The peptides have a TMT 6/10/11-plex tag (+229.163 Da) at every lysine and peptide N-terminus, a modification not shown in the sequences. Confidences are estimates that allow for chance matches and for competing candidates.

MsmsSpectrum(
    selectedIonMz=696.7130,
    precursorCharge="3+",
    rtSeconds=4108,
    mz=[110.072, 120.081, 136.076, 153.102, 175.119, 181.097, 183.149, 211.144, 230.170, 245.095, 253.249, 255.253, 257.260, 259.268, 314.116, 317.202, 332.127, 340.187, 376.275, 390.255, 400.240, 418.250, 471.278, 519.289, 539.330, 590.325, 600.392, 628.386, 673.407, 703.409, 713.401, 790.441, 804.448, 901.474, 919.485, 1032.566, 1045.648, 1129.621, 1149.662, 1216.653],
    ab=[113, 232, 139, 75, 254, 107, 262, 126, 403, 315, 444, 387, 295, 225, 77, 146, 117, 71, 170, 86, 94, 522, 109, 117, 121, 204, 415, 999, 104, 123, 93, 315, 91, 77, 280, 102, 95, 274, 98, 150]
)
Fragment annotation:
175.119,y1 +R
519.289,y5
590.325,y6 +A
703.409,y7 +L
790.441,y8 +S
919.485,y9 +E
1032.566,y10 +L
1129.621,y11 +P
1216.653,y12 +S
317.202,b1 +S
418.250,b2 +T
628.386,b4 +PL
901.474,y9-H2O
400.240,b2-H2O
390.255,a2
600.392,a4
183.149,internal PL-CO
211.144,internal PL
245.095,internal PM[Oxidation]
314.116,internal PM[Oxidation]S-H2O
332.127,internal PM[Oxidation]S
340.187,internal PLE
230.170,tag ion
Call: STPLPM[Oxidation]SPLESLASSAVR
Posterior probability: 99%
Other candidates: none found
PTMs: oxidation on M6
Theoretical neutral mass: 2087.1135 Da
Observed mass: 2087.117 Da
Stretches of unproven order: P3-L4, P5-M6, S14-V17

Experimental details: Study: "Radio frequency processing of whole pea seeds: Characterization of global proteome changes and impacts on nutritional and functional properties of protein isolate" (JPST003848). Sample organism: Lathyrus oleraceus subsp. oleraceus. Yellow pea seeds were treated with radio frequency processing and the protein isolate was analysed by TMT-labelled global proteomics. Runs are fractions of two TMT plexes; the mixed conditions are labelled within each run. Sample conditions: material: seed protein isolate. Digestion: trypsin. The data come from Q Exactive.